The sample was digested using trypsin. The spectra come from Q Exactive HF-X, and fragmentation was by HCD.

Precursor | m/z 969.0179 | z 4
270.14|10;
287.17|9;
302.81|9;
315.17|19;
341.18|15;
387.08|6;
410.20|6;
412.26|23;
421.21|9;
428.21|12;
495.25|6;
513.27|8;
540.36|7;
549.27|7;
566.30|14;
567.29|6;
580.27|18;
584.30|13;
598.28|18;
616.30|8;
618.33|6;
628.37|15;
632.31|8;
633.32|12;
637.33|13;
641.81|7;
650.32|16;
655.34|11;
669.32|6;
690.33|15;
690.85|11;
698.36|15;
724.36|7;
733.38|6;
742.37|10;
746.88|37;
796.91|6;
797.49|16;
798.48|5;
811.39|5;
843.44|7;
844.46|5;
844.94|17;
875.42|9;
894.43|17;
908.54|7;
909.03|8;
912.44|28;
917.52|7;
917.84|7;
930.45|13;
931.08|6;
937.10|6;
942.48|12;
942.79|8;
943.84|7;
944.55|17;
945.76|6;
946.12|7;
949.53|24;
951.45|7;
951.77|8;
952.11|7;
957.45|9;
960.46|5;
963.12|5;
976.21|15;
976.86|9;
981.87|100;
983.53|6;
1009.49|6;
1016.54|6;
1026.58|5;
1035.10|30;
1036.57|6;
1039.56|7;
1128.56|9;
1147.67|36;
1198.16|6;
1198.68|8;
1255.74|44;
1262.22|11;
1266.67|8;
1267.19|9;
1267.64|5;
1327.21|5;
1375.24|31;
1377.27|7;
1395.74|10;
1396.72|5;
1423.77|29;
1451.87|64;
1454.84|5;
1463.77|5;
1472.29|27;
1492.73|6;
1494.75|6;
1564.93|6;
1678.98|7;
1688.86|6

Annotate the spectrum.
y4 (412.26); y5 (540.36); y8 (797.49); y9 (944.55); y12 (1255.74); y12++ (628.37); y14 (1451.87); y15 (1564.93); y16 (1678.98); y17++ (908.54); y20++ (1035.10); y22++ (1147.67); y23++ (1198.16); y25++ (1262.22); y27++ (1375.24); y28++ (1423.77); y28+++ (949.53); y29++ (1472.29); y29+++ (981.87); b4 (315.17); b6 (513.27); b7 (584.30); b8 (655.34); b9 (742.37); b11 (930.45); y20-NH3++ (1026.58); y29-NH3++ (1463.77); b6-H2O (495.25); b7-H2O (566.30); b8-H2O (637.33); b9-H2O (724.36); b10-H2O (811.39); b11-H2O (912.44); b12-H2O (1009.49); a4 (287.17); APT internal (270.14); TAAP internal (341.18); PPPE internal (421.21); PTAAS internal (428.21); PPPEGA internal (549.27)

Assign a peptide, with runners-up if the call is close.
ATAAPTAASSTPPPEGATPQPGVHNLPVPTLFGTVKPAPK (99%)

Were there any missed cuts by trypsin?
Count: 0.

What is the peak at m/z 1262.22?
The signal at m/z 1262.22 is annotated y25++: the last 25 residues (GATPQPGVHNLPVPTLFGTVKPAPK), charge 2+.

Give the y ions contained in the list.
y4, y5, y8, y9, y12, y14, y15, y16, y17, y20, y22, y23, y25, y27, y28 and y29.

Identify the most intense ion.
Assignment for m/z 981.87: y29+++, i.e. the last 29 residues (PPPEGATPQPGVHNLPVPTLFGTVKPAPK), charge 3+.